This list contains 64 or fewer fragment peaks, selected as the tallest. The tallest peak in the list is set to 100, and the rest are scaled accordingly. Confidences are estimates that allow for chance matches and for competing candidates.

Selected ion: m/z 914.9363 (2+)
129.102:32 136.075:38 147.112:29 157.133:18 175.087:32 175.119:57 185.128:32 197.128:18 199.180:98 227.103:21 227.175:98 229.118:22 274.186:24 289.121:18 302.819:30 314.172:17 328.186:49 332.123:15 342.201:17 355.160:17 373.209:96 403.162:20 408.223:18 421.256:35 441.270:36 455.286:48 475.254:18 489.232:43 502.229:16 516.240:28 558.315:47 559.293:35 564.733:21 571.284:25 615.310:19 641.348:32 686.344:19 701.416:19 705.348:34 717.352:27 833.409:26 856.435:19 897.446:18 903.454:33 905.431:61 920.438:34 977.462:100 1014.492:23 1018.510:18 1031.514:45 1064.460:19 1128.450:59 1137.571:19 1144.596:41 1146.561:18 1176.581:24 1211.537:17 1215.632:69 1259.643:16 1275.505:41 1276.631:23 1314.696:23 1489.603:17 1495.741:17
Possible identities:
1. LILDVFC(+47.98)GSQM(+15.99)HFVR - 0.90
PTMs: trioxidation on C7 and oxidation on M11 | Chemical formula: C80H125N21O24S2 | Calculated mass: 1827.8648 Da | Error: -3.7 ppm | Backbone bonds with an ion: 13 of 14 | Protein's organism: Mus musculus | Precursor neutral mass: 1827.858 Da | Order taken from the database: none
Matched peaks: 175.119 y1; 274.186 y2; 421.256 y3; 558.315 y4; 705.348 y5; 833.409 y6; 920.438 y7; 977.462 y8; 489.232 y8++; 1128.450 y9; 564.733 y9++; 1275.505 y10; 1489.603 y12; 227.175 b2; 455.286 b4; 701.416 b6; 641.348 y5-CH4SO; 856.435 y7-CH4SO; 1064.460 y9-CH4SO; 199.180 a2; 328.186 internal-LDV; 342.201 internal-ILD; 441.270 internal-ILDV; 475.254 internal-LDVF

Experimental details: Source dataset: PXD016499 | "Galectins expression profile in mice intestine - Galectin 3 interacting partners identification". Species of origin: Mus musculus. Digested with trypsin. MS/MS fragmentation: HCD.